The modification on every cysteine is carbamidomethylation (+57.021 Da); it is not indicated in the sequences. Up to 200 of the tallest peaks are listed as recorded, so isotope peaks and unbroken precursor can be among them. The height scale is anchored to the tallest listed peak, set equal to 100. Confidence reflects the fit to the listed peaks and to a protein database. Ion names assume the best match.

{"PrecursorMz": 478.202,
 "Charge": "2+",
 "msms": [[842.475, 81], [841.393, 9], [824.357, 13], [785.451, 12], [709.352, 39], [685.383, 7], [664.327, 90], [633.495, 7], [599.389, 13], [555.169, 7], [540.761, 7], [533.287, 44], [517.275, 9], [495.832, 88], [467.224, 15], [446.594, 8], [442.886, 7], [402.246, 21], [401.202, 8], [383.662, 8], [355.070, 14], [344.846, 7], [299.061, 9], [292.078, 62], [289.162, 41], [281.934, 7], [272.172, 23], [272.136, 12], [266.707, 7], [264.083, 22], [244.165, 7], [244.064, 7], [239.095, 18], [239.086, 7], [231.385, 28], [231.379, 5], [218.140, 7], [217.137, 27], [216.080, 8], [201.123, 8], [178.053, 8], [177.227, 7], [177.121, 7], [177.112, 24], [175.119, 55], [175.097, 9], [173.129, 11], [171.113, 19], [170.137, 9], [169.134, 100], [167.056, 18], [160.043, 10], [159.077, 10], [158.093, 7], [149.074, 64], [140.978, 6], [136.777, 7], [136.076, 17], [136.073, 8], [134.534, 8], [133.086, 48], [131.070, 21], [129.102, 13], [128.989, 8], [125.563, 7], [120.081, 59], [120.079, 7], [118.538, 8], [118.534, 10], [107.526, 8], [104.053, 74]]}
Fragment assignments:
104.053 → Imm-M
158.093 → y1-NH3
175.119 → y1
264.083 → a2
272.136 → y3-NH3
289.162 → y3
292.078 → b2
402.246 → y4
533.287 → y5
664.327 → y6
824.357 → y7
First choice: MCMMLGGR [near certain]
Protein match: Mitochondrial inner membrane m-AAA protease component AFG3L1 (Afg3l1, Q920A7); Taxon: Mus musculus; Observed mass: 954.389 Da; Stretches of unproven order: none

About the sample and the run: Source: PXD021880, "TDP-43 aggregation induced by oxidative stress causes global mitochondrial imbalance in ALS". Organism: Mus musculus. Proteins were proteolysed with trypsin. Mass spectrometer used: Q Exactive HF. Where isotope peaks gave a fragment's charge, it was converted to its singly charged m/z.